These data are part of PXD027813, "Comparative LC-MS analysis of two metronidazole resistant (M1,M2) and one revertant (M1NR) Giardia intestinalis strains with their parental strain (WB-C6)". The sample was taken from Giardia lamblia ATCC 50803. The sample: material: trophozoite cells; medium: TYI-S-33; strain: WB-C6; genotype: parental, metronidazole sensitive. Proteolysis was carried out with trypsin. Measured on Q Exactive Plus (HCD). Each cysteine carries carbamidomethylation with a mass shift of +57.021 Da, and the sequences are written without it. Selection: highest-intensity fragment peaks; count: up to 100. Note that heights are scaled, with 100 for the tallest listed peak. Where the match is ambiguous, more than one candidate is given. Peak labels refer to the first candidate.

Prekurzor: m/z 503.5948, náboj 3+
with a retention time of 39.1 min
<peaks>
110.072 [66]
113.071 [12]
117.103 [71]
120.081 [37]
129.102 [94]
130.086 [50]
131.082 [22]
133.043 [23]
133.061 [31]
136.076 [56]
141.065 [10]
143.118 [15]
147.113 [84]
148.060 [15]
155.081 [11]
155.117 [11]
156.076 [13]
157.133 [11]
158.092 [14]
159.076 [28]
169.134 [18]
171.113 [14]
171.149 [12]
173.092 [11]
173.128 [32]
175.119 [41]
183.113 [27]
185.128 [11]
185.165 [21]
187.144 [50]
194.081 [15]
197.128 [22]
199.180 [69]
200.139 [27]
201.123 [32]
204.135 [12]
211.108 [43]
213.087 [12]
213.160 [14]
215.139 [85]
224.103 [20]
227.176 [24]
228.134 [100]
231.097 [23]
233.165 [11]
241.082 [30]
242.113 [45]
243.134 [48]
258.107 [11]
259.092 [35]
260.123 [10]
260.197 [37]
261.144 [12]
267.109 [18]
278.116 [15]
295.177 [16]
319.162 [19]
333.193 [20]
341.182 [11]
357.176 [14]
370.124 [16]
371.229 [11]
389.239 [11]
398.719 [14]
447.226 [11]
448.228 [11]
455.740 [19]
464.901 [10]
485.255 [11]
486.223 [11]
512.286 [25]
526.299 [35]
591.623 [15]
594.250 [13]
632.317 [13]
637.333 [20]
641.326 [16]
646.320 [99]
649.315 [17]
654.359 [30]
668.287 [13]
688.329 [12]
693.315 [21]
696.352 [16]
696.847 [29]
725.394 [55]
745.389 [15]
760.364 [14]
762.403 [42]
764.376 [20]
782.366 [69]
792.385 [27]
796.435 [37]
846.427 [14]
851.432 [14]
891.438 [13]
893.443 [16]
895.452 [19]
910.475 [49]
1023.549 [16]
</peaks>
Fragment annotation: imm(H) 110.072, y1-H2O 129.102, y1-NH3 130.086, y1 147.113, a2 200.139, b2-NH3 211.108, b2 228.134, y2 260.197, b3 357.176, y3-H2O 371.229, y3 389.239, y7^2 398.719, y8-NH3^2 447.226, y8^2 455.740, b4 486.223, y9^2 512.286, y4 526.299, y11-H2O^2 632.317, y5-NH3 637.333, y11^2 641.326, y5 654.359, y12-H2O^2 696.352, y12-NH3^2 696.847, y6 725.394, y7 796.435, y8-NH3 893.443, y8 910.475
Proposed peptides:
1. VQEELNAAQHELK | 0.99
Elemental formula: C64H105N19O23 | Share of listed intensity explained: 35% | Bonds covered: 11 of 12 | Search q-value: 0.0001 | Protein's organism: Giardia intestinalis | Neutral mass: 1507.763 Da